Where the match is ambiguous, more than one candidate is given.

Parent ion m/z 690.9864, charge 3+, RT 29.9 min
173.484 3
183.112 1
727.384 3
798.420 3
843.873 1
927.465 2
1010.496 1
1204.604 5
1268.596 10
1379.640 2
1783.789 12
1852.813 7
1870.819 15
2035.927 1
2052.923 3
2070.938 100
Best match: VTSPSSDEPPM(+15.99)EASQSHLR (prob. 90%)
Formula: C84H135N25O34S | Mass error: +2.4 ppm | Intensity explained: 96% | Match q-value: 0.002 | Protein match: Eukaryotic translation initiation factor 4E-binding protein 1 (EIF4EBP1, Q13541) | Protein positions: 81-99 | Taxon: Homo sapiens | Neutral mass: 2069.937 Da | Residues the ladder does not order: V1-T2, S5-E8, P9-M11, S14-R19
Assigned peaks:
m/z 183.112: b2-H2O
m/z 727.384: y6
m/z 798.420: y7
m/z 843.873: y15++
m/z 927.465: y8
m/z 1010.496: y9-CH4SO
m/z 1204.604: y11-CH4SO
m/z 1268.596: y11
m/z 1379.640: y12-H2O
m/z 1783.789: y16
m/z 1852.813: y17-H2O
m/z 1870.819: y17
m/z 2070.938: prec

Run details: Biological source: Homo sapiens. Sample details: run type: fraction series; strain: SK-N-MC expressing HLA-A*02:01; material: cells; health: Ewing sarcoma; treatment: untreated; extract: HLA class I peptides (bb7.2 immunoprecipitation); fraction: 3. No protease step here; the peptides were measured undigested. MS/MS acquired on Orbitrap Fusion.